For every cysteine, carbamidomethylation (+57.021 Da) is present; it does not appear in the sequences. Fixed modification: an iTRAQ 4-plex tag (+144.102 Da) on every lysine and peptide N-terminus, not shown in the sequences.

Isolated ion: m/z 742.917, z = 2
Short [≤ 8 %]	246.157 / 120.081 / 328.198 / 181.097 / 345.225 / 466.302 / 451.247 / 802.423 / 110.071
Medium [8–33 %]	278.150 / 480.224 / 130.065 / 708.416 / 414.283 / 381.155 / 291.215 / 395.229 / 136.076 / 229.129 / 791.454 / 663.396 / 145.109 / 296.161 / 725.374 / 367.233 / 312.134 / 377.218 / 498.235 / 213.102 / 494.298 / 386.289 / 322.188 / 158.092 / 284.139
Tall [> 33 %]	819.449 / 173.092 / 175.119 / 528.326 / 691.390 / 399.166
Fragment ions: {"y2+": 173.092, "b3+": 414.283, "b4+": 528.326, "b5+": 691.390, "b6+": 819.449, "b6-NH3+": 802.423, "a3+": 386.289, "a5+": 663.396, "a6+": 791.454, "internal PPT-H2O": 278.150, "internal PPT": 296.161, "internal PPTV": 395.229, "internal PPTVV": 494.298, "imm. Y": 136.076, "cleaved tag": 145.109}
Assignment: VGINYQPPTVVPG (prob. 0.60)
Observed mass: 1483.819 Da

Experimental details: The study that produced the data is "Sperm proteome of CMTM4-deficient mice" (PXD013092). Sample species: Mus musculus. Recorded for this sample: material: sperm; itraq mix: Cmtm4 knockout and wild type. Protease: trypsin. Data acquired on Q Exactive.